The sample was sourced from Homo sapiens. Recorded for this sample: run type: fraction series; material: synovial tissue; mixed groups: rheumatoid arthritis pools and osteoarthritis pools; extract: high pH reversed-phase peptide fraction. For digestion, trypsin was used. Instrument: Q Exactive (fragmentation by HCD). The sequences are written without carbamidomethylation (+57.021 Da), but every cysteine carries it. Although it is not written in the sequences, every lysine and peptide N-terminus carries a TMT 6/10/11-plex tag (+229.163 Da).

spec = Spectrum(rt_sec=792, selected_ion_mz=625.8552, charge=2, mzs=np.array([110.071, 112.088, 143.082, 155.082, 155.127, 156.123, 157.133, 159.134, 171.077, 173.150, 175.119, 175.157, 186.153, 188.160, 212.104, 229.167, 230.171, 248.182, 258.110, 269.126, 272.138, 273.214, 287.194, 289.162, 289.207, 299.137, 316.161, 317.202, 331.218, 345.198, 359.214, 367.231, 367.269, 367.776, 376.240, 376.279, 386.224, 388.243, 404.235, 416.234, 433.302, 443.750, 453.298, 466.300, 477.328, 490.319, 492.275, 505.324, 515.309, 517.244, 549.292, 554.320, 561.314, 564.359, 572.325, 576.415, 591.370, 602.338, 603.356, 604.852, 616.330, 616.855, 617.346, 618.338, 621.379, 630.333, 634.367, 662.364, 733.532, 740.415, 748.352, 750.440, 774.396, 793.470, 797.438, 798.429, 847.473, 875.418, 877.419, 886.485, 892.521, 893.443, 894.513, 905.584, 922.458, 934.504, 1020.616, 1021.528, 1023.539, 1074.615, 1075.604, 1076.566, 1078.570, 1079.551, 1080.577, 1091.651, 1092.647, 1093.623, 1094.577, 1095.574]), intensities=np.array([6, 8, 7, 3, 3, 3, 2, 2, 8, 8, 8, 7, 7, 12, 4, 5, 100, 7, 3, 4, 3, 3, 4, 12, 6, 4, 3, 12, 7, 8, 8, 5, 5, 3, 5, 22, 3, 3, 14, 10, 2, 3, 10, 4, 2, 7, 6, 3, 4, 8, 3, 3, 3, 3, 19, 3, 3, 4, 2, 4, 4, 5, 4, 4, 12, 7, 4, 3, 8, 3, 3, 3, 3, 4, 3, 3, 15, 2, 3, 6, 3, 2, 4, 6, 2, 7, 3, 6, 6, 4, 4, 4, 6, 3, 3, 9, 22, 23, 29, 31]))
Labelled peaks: 230.171 [tag ion]; 289.207 [a(1)]; 317.202 [b(1)]; 376.240 [a(2)]; 376.279 [y(1)]; 386.224 [b(2)-H2O]; 404.235 [b(2)]; 477.328 [y(2)]; 564.359 [y(3)]; 602.338 [a(4)]; 616.855 [precursor-H2O++]; 617.346 [precursor-NH3++]; 621.379 [y(4)]; 630.333 [b(4)]; 774.396 [b(6)]; 847.473 [y(6)]; 875.418 [b(7)]; 934.504 [y(7)]
Assignment: SSPEGSTK [near certain, 99%]
Modified residues: only the fixed ones
Elemental formula: C47[13C]8H93N11[15N]2O19
Precursor error: +3.1 ppm
Explained intensity: 31%
Bond coverage: 6 of 7
From protein: Fibulin-2 (FBLN2, P98095)
Residues: 432-439